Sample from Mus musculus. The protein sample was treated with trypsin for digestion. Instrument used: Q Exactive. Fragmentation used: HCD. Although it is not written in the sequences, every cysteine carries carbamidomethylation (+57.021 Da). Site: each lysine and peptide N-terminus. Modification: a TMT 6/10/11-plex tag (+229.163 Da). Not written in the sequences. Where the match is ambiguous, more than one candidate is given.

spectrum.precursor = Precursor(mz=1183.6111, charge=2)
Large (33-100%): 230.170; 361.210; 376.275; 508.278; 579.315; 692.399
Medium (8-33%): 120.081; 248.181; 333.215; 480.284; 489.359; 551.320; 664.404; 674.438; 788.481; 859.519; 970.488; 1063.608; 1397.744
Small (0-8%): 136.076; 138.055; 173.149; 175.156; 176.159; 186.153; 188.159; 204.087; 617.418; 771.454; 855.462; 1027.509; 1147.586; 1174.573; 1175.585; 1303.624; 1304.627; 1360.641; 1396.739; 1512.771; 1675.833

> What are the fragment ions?
376.275: y1; 489.359: y2; 617.418: y3; 674.438: y4; 788.481: y5; 859.519: y6; 1063.608: y8; 1396.739: y11; 361.210: b1; 508.278: b2; 579.315: b3; 692.399: b4; 855.462: b5; 970.488: b6; 1027.509: b7; 1174.573: b8; 1303.624: b9; 1360.641: b10; 771.454: y5-NH3; 333.215: a1; 480.284: a2; 551.320: a3; 664.404: a4; 120.081: F immonium; 136.076: Y immonium; 230.170: cleaved tag; 1175.585: b8 iso1; 1304.627: b9 iso1; 1397.744: y11 iso1

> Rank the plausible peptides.
MFAIYDGFEGFANGQIK, near certain, 99%

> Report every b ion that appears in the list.
b1, b2, b3, b4, b5, b6, b7, b8, b9 and b10.

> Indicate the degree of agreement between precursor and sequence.
The deviation from the calculated m/z of 1183.6164 is -4.5 ppm.